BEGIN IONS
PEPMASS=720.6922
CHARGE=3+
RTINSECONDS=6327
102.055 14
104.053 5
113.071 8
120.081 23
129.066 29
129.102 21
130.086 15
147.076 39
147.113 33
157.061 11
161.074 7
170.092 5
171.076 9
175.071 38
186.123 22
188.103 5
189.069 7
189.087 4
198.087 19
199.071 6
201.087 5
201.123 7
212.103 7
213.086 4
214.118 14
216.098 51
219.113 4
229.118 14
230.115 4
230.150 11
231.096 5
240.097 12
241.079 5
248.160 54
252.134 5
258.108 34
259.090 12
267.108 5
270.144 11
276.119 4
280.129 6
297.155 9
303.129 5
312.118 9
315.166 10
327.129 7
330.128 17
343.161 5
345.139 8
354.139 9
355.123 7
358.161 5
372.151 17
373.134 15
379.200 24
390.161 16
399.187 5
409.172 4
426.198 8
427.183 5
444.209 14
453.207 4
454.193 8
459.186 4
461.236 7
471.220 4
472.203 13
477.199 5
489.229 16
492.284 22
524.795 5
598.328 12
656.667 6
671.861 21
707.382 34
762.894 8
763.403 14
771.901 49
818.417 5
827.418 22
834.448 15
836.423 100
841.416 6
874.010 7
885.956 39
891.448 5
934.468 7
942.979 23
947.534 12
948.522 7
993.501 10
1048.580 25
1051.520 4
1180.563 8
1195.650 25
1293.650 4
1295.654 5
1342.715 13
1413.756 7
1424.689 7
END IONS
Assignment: SSTNVEEAFFTLARDIMTK
Reliability: confident
Modified residues: none | Theoretical neutral mass: 2159.0569 Da | Error: -1.0 ppm | Share of listed intensity explained: 81% | Bond coverage: 15 of 18 | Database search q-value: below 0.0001 | Species: Mus musculus | Order not fixed by the main ion series: A13-D15
Matched peaks: 102.055 = E immonium, 104.053 = M immonium, 120.081 = F immonium, 129.102 = y1-H2O, 130.086 = y1-NH3, 147.076 = a2, 147.113 = y1, 157.061 = b2-H2O, 171.076 = internal ST-H2O, 175.071 = b2, 186.123 = internal NV-CO, 188.103 = internal TN-CO, 189.087 = internal ST, 198.087 = internal TN-H2O, 201.087 = internal EA, 201.123 = internal VE-CO, 214.118 = internal NV, 216.098 = internal TN, 219.113 = internal AF, 229.118 = internal VE, 230.150 = y2-H2O, 231.096 = internal EE-CO, 241.079 = internal EE-H2O, 248.160 = y2, 258.108 = b3-H2O, 259.090 = internal EE, 276.119 = b3, 297.155 = internal TNV-H2O, 303.129 = internal STN, 312.118 = internal EEA-H2O, 315.166 = internal TNV, 330.128 = internal EEA, 343.161 = internal NVE, 358.161 = internal VEE, 372.151 = b4-H2O, 373.134 = b4-NH3, 379.200 = y3, 390.161 = b4, 444.209 = internal TNVE, 461.236 = a5, 471.220 = b5-H2O, 472.203 = b5-NH3, 477.199 = internal EEAF, 489.229 = b5, 492.284 = y4, 524.795 = y9²⁺, 598.328 = y10²⁺, 671.861 = y11²⁺, 707.382 = y12²⁺, 762.894 = y13-H2O²⁺, 771.901 = y13²⁺, 827.418 = y14-H2O²⁺, 834.448 = y7, 836.423 = y14²⁺, 885.956 = y15²⁺, 934.468 = y16-NH3²⁺, 942.979 = y16²⁺, 947.534 = y8, 993.501 = y17²⁺, 1048.580 = y9, 1195.650 = y10, 1342.715 = y11, 1413.756 = y12

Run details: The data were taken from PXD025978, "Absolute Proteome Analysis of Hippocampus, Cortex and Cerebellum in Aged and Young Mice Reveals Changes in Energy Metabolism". The sample was sourced from Mus musculus. Sample conditions: strain: C57BL/10J; extract: SDS lysate, MED FASP LysC and trypsin digest. Protease used: trypsin. MS/MS on Q Exactive HF, fragmentation by HCD.